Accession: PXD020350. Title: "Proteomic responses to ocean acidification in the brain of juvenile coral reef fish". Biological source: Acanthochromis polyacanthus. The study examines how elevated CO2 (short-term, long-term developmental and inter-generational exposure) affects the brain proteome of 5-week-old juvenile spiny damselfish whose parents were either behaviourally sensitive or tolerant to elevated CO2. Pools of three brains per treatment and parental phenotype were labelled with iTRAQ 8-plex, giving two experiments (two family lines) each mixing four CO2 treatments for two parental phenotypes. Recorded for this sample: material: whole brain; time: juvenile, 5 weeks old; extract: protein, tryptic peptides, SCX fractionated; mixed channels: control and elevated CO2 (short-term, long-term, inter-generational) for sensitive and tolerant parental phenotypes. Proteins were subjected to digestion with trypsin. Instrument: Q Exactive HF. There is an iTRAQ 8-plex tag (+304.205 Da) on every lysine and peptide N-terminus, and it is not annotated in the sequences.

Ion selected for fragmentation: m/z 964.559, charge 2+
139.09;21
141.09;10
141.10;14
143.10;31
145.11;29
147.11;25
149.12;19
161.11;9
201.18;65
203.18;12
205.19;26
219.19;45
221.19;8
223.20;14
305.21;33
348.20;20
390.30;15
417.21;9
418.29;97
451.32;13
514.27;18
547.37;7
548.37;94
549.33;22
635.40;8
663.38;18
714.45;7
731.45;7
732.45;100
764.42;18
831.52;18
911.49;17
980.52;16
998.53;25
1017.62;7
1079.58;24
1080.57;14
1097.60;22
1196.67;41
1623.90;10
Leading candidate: IMNTFSVVPSPK
Assignment confidence: 99%
Calculated mass: 1927.1062 Da
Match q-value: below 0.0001
Measured neutral mass: 1927.103 Da
Annotation: y1 = 451.32; y2 = 548.37; y3 = 635.40; y4 = 732.45; y5 = 831.52; y7 = 1017.62; b1 = 418.29; b2 = 549.33; b3 = 663.38; b4 = 764.42; b5 = 911.49; b6 = 998.53; b7 = 1097.60; b8 = 1196.67; y4-H2O = 714.45; b6-H2O = 980.52; b7-H2O = 1079.58; b7-NH3 = 1080.57; a1 = 390.30; tag ion = 305.21